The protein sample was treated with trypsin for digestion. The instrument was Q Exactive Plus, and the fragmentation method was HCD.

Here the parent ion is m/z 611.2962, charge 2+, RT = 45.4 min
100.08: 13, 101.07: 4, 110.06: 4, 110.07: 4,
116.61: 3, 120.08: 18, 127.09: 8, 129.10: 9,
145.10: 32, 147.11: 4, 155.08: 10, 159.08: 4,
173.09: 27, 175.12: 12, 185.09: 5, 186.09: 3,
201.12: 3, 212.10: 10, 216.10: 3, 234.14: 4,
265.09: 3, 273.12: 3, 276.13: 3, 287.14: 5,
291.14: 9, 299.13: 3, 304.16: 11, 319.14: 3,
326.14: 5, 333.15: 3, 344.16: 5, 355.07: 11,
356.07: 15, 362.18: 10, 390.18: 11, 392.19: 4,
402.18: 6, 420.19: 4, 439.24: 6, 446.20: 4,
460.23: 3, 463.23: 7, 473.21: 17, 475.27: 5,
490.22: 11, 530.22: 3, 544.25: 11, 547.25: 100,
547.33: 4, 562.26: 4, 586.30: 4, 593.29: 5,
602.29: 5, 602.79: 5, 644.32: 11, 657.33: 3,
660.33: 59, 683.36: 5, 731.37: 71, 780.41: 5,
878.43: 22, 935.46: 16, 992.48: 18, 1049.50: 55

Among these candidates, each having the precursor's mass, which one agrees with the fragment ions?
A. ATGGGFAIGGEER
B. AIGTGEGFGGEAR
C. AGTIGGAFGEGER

Answer A: ATGGGFAIGGEER. Counting the matched b and y ions gives 14 for A, 1 for B and 5 for C.

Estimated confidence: 0.99
Identified fragments:
120.08	F immonium
145.10	a2
155.08	b2-H2O
159.08	internal TG
173.09	b2
175.12	y1
212.10	b3-H2O
216.10	internal TGG
273.12	internal TGGG
276.13	internal GFA
287.14	b4
304.16	y2
326.14	b5-H2O
333.15	internal GGFA
344.16	b5
473.21	b6-H2O
490.22	y4
530.22	y5-NH3
544.25	b7-H2O
547.25	y5
562.26	b7
602.29	prec-H2O++
602.79	prec-H2O++ M+1
657.33	b8-H2O
660.33	y6
731.37	y7
878.43	y8
935.46	y9
992.48	y10
1049.50	y11